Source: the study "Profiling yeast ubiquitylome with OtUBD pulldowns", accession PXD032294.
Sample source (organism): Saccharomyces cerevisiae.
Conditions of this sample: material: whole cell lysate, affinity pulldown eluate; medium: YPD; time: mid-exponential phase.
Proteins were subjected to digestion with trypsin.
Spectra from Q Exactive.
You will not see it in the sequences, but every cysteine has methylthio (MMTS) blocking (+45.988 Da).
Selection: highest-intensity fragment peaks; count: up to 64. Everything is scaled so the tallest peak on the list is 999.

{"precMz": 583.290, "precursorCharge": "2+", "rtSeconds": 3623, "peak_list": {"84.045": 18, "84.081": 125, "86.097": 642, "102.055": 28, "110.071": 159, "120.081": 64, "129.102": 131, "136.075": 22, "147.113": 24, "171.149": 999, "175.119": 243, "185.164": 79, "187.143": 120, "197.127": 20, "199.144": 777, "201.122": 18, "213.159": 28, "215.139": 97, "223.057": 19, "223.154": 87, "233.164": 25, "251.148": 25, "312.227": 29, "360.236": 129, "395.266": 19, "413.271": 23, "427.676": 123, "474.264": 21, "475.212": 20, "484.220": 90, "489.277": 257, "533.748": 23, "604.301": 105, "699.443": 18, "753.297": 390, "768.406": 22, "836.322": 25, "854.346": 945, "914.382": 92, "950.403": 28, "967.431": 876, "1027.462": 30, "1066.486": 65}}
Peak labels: 175.119 y1 +R; 360.236 y3 +GK; 489.277 y4 +E; 604.301 y5 +D; 753.297 y6 +C; 854.346 y7 +T; 427.676 y7 2+; 967.431 y8 +I; 484.220 y8 2+; 1066.486 y9 +V; 533.748 y9 2+; 199.144 b2 +VV; 312.227 b3 +I; 413.271 b4 +T; 950.403 y8-NH3; 475.212 y8-H2O 2+; 395.266 b4-H2O; 171.149 a2; 185.164 int VI-CO; 187.143 int IT-CO; 197.127 int IT-H2O; 213.159 int VI; 215.139 int IT; 84.045 E-H2O immonium; 84.081 K-NH3 immonium; 86.097 L/I immonium; 102.055 E immonium
First choice: VVITCDEGKR (confidence 99%)
PTMs: only the fixed ones; Matched intensity: 89%; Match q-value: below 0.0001; Source protein: Acetyl-coenzyme A synthetase 2 (ACS2, P52910); Location: 197-206